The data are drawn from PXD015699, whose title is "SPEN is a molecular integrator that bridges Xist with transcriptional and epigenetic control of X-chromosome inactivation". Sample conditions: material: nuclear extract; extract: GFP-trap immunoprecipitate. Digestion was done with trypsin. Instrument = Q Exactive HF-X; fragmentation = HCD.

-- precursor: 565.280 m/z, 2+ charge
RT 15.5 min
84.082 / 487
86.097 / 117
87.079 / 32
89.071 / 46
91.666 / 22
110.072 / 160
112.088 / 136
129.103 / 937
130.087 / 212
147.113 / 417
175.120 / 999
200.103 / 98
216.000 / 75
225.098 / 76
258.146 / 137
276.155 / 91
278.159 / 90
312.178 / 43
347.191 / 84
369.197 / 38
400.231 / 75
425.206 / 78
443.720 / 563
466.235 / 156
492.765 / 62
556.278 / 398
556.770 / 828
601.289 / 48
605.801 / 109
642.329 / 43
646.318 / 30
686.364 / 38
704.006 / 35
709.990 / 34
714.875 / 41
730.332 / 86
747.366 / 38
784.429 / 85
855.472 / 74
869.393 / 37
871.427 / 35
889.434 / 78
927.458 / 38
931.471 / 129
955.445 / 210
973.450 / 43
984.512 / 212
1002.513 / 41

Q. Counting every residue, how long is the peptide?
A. 9 residues in total.

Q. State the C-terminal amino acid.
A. Arginine [R].

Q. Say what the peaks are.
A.
m/z 175.120: y1+ +R
m/z 312.178: y2+ +H
m/z 369.197: y3+ +G
m/z 601.289: y5+ +TM
m/z 730.332: y6+ +E
m/z 443.720: y7++ +R
m/z 400.231: b3+ +KDR
m/z 955.445: b8+
m/z 556.278: parent-H2O++
m/z 556.770: parent-NH3++
m/z 84.082: K-NH3 immonium
m/z 110.072: H immonium
m/z 112.088: R-NH3 immonium

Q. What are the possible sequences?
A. KDRETMGHR
Conf.: very strong

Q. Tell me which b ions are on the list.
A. b3 and b8.